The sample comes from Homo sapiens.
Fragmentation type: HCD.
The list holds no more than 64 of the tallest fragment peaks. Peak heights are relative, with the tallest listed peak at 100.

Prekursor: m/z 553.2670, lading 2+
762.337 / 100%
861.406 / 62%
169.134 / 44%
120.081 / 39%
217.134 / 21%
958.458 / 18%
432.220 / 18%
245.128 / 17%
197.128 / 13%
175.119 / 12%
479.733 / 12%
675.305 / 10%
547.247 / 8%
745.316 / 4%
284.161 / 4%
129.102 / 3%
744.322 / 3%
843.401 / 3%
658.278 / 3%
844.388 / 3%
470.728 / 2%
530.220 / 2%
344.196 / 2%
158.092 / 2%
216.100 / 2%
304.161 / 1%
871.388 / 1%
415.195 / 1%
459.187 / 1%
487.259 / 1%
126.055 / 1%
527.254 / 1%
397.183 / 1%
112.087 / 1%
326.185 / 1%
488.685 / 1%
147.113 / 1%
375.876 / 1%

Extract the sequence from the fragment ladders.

In neutral form, the 2+ precursor at m/z 553.2670 has a mass of 1104.519 Da.

y series, reading in from the C-terminus, initial value water plus a proton (19.018):
y1 175.119: +156.101 = R
y2 304.161: +129.042 = E
y3 432.220: +128.059 = Q
y4 547.247: +115.027 = D
y5 675.305: +128.058 = Q
y6 762.337: +87.032 = S
y7 861.406: +99.069 = V
y8 958.458: +97.052 = P
Step from the final y ion to the whole peptide (MH+): 147.07 = F

Reading the b ions from the N-terminus, with a proton (1.007) as the start:
b2 245.128: +244.121 = perhaps F + P, or L/I + M (order unknown)
b3 344.196: +99.068 = V

The matching sequence is FPVSQDQER, which has a calculated mass of 1104.520 Da.

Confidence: near certain
Ion assignments:
mz,ion
112.087,immonium R-17
120.081,immonium F
158.092,y1-17
169.134,internal-PV-28
175.119,y1
197.128,internal-PV
217.134,a2
245.128,b2
284.161,internal-PVS
304.161,y2
326.185,b3-18
344.196,b3
415.195,y3-17
432.220,y3
470.728,y8-18(2+)
479.733,y8(2+)
530.220,y4-17
547.247,y4
658.278,y5-17
675.305,y5
744.322,y6-18
745.316,y6-17
762.337,y6
843.401,y7-18
861.406,y7
958.458,y8